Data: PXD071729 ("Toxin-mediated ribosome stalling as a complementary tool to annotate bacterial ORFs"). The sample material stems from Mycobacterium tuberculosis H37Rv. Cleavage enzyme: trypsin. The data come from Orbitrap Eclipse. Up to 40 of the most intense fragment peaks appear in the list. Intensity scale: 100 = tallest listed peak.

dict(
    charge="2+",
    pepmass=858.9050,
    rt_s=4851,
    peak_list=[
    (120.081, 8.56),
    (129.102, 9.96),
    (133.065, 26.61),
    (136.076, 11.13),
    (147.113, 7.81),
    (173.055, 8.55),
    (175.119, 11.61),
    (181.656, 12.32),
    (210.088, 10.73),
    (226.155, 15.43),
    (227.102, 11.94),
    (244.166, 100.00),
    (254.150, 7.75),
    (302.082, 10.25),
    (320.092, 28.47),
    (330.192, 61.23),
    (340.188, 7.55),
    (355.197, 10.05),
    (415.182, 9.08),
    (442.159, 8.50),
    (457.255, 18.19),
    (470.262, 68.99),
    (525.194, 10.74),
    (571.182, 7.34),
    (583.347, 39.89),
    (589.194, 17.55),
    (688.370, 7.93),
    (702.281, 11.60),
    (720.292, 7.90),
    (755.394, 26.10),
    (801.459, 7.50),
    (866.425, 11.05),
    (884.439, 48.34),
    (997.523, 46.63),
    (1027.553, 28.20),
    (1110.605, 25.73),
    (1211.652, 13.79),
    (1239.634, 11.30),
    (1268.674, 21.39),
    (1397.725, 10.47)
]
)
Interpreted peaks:
129.102 → y1-H2O+
147.113 → y1+
173.055 → b2+
226.155 → y2-H2O+
227.102 → PE internal
244.166 → y2+
302.082 → b3-H2O+
320.092 → b3+
340.188 → LPE internal
355.197 → y3-H2O+
415.182 → IEGD internal
442.159 → b5-CH4SO+
470.262 → y4+
583.347 → y5+
589.194 → b6-H2O+
702.281 → b7-H2O+
720.292 → b7+
755.394 → y7+
866.425 → y8-H2O+
884.439 → y8+
997.523 → y9+
1110.605 → y10+
1211.652 → y11+
1268.674 → y12+
1397.725 → y13+
Peptide call: N[Deamidated]GM[Oxidation]EGTLIEGDLPEPK (0.98)
Elemental formula: C72H117N17O29S; Monoisotopic mass: 1715.7924 Da; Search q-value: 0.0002; From protein: RNA polymerase-binding protein RbpA (rbpA, P9WHJ5)